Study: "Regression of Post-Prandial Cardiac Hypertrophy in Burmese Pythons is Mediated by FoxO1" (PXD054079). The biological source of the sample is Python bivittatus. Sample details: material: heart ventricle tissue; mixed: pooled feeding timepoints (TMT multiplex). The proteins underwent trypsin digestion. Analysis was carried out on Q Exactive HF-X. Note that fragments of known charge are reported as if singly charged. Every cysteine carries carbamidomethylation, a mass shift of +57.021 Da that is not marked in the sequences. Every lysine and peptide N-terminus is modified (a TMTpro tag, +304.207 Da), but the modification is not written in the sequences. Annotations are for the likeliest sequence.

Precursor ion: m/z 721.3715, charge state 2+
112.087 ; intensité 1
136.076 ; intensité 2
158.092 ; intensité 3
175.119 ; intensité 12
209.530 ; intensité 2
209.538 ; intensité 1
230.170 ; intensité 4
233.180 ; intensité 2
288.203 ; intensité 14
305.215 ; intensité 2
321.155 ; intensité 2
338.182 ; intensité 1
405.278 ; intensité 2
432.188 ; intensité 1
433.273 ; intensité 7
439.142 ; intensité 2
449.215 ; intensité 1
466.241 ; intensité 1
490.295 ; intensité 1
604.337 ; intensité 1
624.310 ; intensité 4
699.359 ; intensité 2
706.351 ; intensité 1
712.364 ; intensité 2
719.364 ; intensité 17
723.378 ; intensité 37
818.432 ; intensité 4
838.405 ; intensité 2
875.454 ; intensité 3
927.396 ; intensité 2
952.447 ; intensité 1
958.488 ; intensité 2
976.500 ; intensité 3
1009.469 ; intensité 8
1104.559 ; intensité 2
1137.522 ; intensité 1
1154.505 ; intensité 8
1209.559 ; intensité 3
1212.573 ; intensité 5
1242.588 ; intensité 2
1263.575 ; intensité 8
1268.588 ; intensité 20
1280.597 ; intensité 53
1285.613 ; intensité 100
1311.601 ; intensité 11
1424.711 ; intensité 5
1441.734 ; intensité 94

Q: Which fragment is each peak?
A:
y1 +R: 175.12
y2 +Y: 338.18
y3 +Q: 466.24
y5 +GT: 624.31
y6 +V: 723.38
y7 +D: 838.41
y8 +N: 952.45
y9 +G: 1009.47
b1 +Q: 433.27
b2 +G: 490.30
b3 +N: 604.34
b4 +D: 719.36
b5 +V: 818.43
b6 +G: 875.45
b7 +T: 976.50
b8 +Q: 1104.56
y1-NH3: 158.09
y2-NH3: 321.16
y3-NH3: 449.22
y6-NH3: 706.35
b7-H2O: 958.49
a1: 405.28
parent-H2O(2+): 712.36
parent: 1441.73
Imm-R-NH3: 112.09
Imm-Y: 136.08
cleaved tag: 305.22

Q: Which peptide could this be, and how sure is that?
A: QGNDVGTQYR
Probability: 0.99

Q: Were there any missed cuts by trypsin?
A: Missed sites: 0.

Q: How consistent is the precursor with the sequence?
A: Since the calculated m/z is 721.3714, the error works out to +0.2 ppm.

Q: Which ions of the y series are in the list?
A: y1, y2, y3, y5, y6, y7, y8 and y9.